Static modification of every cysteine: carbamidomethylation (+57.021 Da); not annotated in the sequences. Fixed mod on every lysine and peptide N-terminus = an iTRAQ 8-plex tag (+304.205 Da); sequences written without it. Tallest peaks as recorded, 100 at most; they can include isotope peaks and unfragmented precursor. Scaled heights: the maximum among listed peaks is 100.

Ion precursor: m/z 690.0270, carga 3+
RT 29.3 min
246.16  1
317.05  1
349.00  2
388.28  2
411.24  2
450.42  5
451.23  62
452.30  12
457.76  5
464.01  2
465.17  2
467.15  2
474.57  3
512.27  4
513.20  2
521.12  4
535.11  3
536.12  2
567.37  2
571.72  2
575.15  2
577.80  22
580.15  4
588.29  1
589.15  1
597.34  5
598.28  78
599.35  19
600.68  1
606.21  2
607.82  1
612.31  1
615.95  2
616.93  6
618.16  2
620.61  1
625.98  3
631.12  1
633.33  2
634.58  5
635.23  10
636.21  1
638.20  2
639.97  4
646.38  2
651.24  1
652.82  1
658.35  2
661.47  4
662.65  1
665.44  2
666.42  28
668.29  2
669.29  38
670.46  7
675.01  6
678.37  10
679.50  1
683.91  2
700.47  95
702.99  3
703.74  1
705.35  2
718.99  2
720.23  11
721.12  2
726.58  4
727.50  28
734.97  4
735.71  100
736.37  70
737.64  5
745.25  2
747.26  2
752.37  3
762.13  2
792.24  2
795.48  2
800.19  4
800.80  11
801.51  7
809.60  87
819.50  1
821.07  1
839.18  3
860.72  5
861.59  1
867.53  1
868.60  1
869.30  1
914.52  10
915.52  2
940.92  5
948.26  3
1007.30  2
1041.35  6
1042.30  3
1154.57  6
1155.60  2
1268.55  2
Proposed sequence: FDANSSDINMAFK, almost certain
Molecular formula: C77[13C]14H142N22[15N]2O28S
Monoisotopic mass: 2067.0556 Da
Explained intensity: 61%
Bond coverage: 8 of 12
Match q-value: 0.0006
From protein: Importin beta SMX1 (SXM1, Q04175)
Position in protein: 416-428
Measured neutral mass: 2067.059 Da
Fragment ions: 451.23: y1, 457.76: y5^2, 577.80: b8^2, 598.28: y2, 599.35: y2 M+1, 635.23: b9^2, 638.20: b3, 669.29: y3, 670.46: y3 M+1, 700.47: b10^2, 735.71: b11^2, 752.37: b4, 809.60: b12^2, 914.52: y5, 915.52: y5 M+1, 1041.35: b7, 1042.30: b7 M+1, 1154.57: b8, 1155.60: b8 M+1

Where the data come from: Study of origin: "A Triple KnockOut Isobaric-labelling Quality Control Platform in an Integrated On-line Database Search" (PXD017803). organism=Saccharomyces cerevisiae. enzyme=trypsin. Peptides were fragmented with CID. Fragment m/z values are accurate only to about 0.5.